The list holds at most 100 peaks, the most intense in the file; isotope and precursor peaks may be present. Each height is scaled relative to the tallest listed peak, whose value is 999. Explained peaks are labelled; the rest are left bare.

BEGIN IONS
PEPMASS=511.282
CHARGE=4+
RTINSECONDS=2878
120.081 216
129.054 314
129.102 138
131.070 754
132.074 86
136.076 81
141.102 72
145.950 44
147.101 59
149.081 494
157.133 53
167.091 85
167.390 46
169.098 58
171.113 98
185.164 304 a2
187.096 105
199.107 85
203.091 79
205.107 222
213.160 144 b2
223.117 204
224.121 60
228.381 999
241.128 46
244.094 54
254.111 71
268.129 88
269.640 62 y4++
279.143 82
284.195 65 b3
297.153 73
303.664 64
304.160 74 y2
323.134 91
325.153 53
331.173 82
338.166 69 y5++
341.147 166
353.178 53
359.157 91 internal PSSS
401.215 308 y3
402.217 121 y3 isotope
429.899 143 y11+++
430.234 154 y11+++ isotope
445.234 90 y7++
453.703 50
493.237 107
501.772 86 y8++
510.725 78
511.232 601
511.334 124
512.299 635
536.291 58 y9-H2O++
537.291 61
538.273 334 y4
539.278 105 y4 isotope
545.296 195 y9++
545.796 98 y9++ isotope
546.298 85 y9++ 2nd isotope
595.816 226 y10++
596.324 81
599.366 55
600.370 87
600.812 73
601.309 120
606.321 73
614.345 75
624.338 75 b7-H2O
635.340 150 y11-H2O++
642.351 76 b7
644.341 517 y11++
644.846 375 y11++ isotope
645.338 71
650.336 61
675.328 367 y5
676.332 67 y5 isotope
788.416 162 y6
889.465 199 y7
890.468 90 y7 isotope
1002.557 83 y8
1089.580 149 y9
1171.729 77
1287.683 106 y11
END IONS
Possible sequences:
  VIAPSSSLPTSLTIHHPRE (prob. 99%)
Modifications: none
Molecular formula: C90H148N26O28
Theoretical neutral mass: 2041.0956 Da
Backbone bonds with an ion: 13 of 18
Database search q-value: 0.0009
Protein: Desmoglein-1 (DSG1, Q02413)
Observed mass: 2041.099 Da

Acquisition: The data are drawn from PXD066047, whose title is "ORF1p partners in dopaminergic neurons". Species in the dataset: Homo sapiens and Mus musculus. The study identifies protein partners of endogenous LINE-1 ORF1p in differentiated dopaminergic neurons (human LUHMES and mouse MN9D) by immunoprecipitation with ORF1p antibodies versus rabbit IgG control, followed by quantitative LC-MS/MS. Sample conditions: material: differentiated dopaminergic neurons. Digestion enzyme: trypsin. These are HCD spectra acquired on Orbitrap Exploris 480.